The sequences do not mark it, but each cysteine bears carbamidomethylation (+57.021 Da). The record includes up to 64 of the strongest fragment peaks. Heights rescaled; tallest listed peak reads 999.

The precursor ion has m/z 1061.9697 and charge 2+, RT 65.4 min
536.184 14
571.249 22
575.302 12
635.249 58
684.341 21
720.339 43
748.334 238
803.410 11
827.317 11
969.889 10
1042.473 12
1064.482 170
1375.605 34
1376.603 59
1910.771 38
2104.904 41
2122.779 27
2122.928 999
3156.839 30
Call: VLCDM[+15.9949]IPCGEEEVDEAIK [good, 90%]
Elemental formula: C87H143N21O34S3
Calculated mass: 2121.9268 Da
Intensity explained: 79%
Backbone bonds with an ion: 5 of 17
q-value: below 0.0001
Order taken from the database: V1-L2, C3-M5, P7-E11, E12-V13, D14-K18
Peaks accounted for: 575.302 (y5), 803.410 (y7), 1375.605 (y12), 1910.771 (y16), 635.249 (b5), 748.334 (b6), 571.249 (b5-CH4SO), 720.339 (a6), 2122.928 (precursor), 536.184 (internal LCDM[+15.9949])

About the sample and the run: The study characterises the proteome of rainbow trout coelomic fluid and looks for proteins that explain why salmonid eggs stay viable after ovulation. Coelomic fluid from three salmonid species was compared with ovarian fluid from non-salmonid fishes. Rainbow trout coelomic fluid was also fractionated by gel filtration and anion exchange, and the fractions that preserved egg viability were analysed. Digestion enzyme: trypsin. Run on timsTOF Pro.